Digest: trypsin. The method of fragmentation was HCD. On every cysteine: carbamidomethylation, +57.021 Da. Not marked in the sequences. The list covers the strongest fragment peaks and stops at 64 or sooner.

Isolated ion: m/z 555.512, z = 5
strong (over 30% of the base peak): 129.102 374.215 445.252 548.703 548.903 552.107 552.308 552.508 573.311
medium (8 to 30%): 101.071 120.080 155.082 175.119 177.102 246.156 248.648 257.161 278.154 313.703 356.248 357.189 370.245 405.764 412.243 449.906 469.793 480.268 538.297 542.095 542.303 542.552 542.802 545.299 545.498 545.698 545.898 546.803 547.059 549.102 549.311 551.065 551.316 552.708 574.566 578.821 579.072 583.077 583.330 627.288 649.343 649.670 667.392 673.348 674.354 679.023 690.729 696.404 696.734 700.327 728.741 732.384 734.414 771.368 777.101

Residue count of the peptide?
It contains 24 residues.

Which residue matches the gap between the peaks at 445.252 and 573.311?
The two peaks differ by 128.059; this matches glutamine (Q), residue mass 128.059.

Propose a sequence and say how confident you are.
KIRDILAQVKQQHQKGQSNQAQAR
Certainty: almost certain, 99%

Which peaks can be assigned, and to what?
101.071 → imm. Q
175.119 → y1
246.156 → y2
248.648 → b4-NH3++
257.161 → b4++
313.703 → b5++
357.189 → y3-NH3
370.245 → b6++
374.215 → y3
405.764 → b7++
445.252 → y4
469.793 → b8++
552.107 → precursor-NH3^5
552.308 → precursor-NH3^5 isotope
552.508 → precursor-NH3^5 2nd isotope
552.708 → precursor-NH3^5 3rd isotope
573.311 → y5
667.392 → b17+++
679.023 → y18+++
696.404 → b18+++
696.734 → b18+++ isotope
734.414 → b19+++
777.101 → b20+++

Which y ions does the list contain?
y1, y2, y3, y4, y5 and y18.